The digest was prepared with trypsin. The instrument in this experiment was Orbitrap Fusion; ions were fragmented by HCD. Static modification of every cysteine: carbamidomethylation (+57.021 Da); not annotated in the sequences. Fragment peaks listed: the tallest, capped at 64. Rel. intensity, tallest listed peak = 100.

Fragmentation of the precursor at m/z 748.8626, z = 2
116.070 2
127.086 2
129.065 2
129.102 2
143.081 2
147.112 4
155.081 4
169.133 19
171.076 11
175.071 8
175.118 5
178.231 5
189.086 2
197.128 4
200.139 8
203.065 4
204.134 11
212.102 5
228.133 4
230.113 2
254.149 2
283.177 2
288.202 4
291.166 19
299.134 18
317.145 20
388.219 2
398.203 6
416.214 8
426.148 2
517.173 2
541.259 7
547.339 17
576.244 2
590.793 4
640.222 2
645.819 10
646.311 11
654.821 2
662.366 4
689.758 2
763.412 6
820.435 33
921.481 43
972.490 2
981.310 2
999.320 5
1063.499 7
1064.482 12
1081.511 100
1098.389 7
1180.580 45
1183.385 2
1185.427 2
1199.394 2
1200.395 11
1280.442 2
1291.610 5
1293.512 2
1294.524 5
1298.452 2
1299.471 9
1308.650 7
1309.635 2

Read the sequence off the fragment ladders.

The neutral mass is 1495.711 Da for the 2+ precursor at m/z 748.8626.

Series: y; read from: C-terminus; start: water plus a proton (19.018):
y1 175.118: +156.100 = R
y2 288.202: +113.084 = L/I
y4 547.339: +259.137 = a gap that fits K + M (order open)
y5 662.366: +115.027 = D
y6 763.412: +101.046 = T
y7 820.435: +57.023 = G
y8 921.481: +101.046 = T
y9 1081.511: +160.030 = C(+57.02)
y10 1180.580: +99.069 = V
y11 1308.650: +128.070 = Q
Delta (MH+ - last y): 188.07 = a gap that fits G + M, or S + T (order open)

The b ladder begins at 1.007 (a proton) and is read from the N-terminus:
b2 189.086: +188.079 = a gap that fits G + M, or S + T (order open)
b3 317.145: +128.059 = Q
b4 416.214: +99.069 = V
b5 576.244: +160.030 = C(+57.02)

Together the steps give <gap 188.079>QVCTGTD<gap 259.137>LR, with each open stretch written as its mass. L = Leu or Ile.

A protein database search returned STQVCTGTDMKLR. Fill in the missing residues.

188.079 = ST (calculated 188.080)
259.137 = MK (calculated 259.135)
Calculated mass 1495.712 Da; observed 1495.711 Da.

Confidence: 99%
Explained peaks: 175.118 = y1 +R, 288.202 = y2 +L, 547.339 = y4 +MK, 662.366 = y5 +D, 763.412 = y6 +T, 820.435 = y7 +G, 921.481 = y8 +T, 1081.511 = y9 +C, 541.259 = y9^2+, 1180.580 = y10 +V, 590.793 = y10^2+, 1308.650 = y11 +Q, 654.821 = y11^2+, 189.086 = b2 +ST, 317.145 = b3 +Q, 416.214 = b4 +V, 576.244 = b5 +C, 1063.499 = y9-H2O, 1064.482 = y9-NH3, 1291.610 = y11-NH3, 645.819 = y11-H2O^2+, 646.311 = y11-NH3^2+, 171.076 = b2-H2O, 299.134 = b3-H2O, 398.203 = b4-H2O, 388.219 = a4, 200.139 = QV-CO internal, 212.102 = TQ-H2O internal, 228.133 = QV internal, 230.113 = TQ internal